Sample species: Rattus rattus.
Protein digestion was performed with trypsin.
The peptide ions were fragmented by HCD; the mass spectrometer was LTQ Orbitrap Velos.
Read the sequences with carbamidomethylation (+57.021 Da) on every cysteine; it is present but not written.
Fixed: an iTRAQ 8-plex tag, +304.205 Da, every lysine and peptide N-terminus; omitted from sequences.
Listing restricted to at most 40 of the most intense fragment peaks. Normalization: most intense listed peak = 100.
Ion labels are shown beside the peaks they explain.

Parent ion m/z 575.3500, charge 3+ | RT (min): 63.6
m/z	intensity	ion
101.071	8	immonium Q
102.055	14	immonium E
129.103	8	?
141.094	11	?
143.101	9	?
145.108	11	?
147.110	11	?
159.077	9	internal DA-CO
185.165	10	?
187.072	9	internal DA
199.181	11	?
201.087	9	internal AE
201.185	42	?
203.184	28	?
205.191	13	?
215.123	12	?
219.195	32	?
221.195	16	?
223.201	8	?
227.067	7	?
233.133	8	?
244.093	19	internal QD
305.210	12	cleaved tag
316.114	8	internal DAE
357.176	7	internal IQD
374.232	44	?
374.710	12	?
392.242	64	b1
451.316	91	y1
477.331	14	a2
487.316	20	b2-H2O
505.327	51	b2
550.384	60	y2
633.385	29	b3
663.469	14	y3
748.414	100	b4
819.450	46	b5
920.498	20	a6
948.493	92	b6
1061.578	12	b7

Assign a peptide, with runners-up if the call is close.
SIQDAELLVK
How sure: almost certain, 99%

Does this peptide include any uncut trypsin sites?
None present.

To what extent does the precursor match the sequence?
theoretical_mz=575.3520; error=-3.4 ppm.